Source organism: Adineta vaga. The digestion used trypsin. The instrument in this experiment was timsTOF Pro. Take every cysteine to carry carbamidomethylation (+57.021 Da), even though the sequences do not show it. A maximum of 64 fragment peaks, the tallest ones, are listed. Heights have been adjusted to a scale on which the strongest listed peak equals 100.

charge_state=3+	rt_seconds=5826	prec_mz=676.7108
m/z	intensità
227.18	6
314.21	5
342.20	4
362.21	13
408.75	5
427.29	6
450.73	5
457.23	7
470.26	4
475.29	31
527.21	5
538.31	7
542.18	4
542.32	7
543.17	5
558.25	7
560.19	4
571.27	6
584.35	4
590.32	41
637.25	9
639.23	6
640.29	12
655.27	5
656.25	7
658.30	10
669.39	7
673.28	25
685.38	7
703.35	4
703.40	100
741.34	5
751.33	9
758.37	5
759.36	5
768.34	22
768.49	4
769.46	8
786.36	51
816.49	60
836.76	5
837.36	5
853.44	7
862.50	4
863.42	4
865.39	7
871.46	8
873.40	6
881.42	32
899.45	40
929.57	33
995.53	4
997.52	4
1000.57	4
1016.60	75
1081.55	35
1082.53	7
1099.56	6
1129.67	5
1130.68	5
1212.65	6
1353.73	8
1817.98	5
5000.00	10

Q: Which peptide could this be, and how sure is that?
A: LLDDNSQLISLILDLQSK, 99%

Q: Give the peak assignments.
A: 227.18: b2+ | 314.21: a3+ | 342.20: b3+ | 362.21: y3+ | 408.75: y7++ | 427.29: internal-LISL | 457.23: b4+ | 475.29: y4+ | 571.27: b5+ | 590.32: y5+ | 640.29: b6-H2O+ | 658.30: b6+ | 685.38: y6-H2O+ | 703.40: y6+ | 758.37: a7+ | 768.34: b7-H2O+ | 786.36: b7+ | 816.49: y7+ | 871.46: a8+ | 899.45: b8+ | 929.57: y8+ | 1016.60: y9+ | 1081.55: b10-H2O+ | 1082.53: b10-NH3+ | 1099.56: b10+ | 1129.67: y10+ | 1130.68: y10+ 13C | 1212.65: b11+

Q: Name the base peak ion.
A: It is y6+ at m/z 703.40: the last 6 residues (LDLQSK), charge 1+.

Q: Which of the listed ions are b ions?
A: b2, b3, b4, b5, b6, b7, b8, b10 and b11.

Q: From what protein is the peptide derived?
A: SS18 N-terminal domain-containing protein (OKA104_LOCUS6422, A0A815EEW1, Adineta steineri), residues 25 to 42; number of other genes with the same peptide: 4.

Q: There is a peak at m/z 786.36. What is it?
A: The peak at m/z 786.36 is the ion b7+, which here means the first 7 residues (LLDDNSQ), charge 1+.